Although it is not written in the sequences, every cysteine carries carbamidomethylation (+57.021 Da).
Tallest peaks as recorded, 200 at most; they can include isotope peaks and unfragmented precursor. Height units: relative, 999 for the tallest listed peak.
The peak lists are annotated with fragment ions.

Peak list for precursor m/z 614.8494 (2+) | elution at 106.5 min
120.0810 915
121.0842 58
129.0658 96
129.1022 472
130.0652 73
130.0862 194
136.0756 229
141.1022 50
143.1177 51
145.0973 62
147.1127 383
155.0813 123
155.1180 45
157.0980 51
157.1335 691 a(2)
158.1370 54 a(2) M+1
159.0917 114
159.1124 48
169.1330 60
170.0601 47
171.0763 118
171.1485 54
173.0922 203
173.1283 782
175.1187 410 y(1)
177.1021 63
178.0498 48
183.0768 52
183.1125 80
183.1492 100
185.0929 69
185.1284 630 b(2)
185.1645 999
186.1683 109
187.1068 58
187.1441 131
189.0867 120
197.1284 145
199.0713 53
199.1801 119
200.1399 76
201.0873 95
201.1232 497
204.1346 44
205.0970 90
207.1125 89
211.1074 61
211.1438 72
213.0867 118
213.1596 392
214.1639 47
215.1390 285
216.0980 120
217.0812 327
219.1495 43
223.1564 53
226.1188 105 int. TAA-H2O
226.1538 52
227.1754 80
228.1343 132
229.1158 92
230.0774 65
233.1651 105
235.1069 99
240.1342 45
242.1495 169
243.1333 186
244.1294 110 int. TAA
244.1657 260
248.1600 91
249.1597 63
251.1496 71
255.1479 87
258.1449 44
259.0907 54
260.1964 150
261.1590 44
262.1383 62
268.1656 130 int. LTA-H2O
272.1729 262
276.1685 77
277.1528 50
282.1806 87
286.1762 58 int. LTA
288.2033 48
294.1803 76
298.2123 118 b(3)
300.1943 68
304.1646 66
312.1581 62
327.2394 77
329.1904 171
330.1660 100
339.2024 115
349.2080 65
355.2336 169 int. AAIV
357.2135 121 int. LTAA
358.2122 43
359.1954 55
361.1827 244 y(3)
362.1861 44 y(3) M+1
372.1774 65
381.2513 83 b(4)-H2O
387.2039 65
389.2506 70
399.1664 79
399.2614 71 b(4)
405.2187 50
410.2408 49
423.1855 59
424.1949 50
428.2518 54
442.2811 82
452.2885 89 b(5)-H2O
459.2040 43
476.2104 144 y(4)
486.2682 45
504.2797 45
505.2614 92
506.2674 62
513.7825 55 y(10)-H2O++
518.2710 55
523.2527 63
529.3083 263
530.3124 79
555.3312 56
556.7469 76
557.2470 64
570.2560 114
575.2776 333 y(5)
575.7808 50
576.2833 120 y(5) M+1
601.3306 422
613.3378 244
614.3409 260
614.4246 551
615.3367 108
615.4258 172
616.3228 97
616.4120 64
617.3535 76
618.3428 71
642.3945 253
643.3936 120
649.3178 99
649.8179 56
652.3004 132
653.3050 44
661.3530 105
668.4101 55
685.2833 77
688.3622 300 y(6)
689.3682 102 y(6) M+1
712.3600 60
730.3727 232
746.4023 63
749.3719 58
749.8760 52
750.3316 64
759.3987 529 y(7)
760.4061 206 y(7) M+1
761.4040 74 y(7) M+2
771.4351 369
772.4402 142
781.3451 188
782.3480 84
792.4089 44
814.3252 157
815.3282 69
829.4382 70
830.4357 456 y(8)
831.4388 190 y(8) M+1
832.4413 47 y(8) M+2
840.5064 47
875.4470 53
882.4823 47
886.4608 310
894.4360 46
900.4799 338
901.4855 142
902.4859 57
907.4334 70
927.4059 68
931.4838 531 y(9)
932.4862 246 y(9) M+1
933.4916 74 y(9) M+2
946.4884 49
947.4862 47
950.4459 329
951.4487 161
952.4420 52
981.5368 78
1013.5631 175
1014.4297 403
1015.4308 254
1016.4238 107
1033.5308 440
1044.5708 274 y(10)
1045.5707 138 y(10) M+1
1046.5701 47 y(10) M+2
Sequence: AILTAAIVDADR (prob. 99%)
Chemical formula: C53H93N15O18 | Calculated monoisotopic mass: 1227.6823 Da | Intensity explained: 24% | Protein: Serine/threonine-protein kinase MRCK beta (CDC42BPB, Q9Y5S2) | Location: 1242-1253 | Species: Homo sapiens | Neutral mass: 1227.684 Da

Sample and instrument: The sample derives from Homo sapiens. Recorded for this sample: strain: SUM159; material: cancer cells; resistance: MZ1-resistant; extract: total proteome. Protein cleavage by trypsin. Fragmentation was done with HCD.